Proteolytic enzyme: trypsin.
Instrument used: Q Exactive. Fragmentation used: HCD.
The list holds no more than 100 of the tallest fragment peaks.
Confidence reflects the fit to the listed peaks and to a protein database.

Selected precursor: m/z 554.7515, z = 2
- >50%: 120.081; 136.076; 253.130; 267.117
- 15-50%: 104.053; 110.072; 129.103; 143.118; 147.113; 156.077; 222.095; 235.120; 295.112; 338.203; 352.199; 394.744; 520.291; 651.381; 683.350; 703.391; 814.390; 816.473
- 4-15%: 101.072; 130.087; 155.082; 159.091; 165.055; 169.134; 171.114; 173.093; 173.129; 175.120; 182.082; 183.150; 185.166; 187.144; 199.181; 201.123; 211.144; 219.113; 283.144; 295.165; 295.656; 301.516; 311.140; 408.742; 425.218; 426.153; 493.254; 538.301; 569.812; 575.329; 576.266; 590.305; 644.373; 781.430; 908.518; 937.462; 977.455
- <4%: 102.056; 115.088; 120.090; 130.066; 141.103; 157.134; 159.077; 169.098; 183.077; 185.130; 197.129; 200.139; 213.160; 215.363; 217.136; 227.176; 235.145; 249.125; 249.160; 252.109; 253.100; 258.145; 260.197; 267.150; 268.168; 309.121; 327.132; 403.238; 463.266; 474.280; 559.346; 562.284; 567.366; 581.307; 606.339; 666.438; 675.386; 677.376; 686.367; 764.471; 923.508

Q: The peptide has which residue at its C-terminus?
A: Histidine, i.e. H.

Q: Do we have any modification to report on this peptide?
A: No, none.

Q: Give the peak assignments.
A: y1 at 156.08 | y2 at 253.13 | y4 at 463.27 | y5 at 520.29 | y6 at 683.35 | y7 at 814.39 | y8 at 977.46 | b2 at 295.11 | b3 at 426.15 | y2-H2O at 235.12 | a2 at 267.12 | int. GPI at 268.17 | immonium M at 104.05 | immonium H at 110.07 | immonium Y at 136.08

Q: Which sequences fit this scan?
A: {"MYMYGPIPH": 0.99}

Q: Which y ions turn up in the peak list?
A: y1, y2, y4, y5, y6, y7 and y8.

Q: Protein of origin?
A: Cytochrome c oxidase subunit 4 (COX4I1, A0A8V0XW68, Gallus gallus), residues 202 to 210 (not unique: other genes encoding it, 1).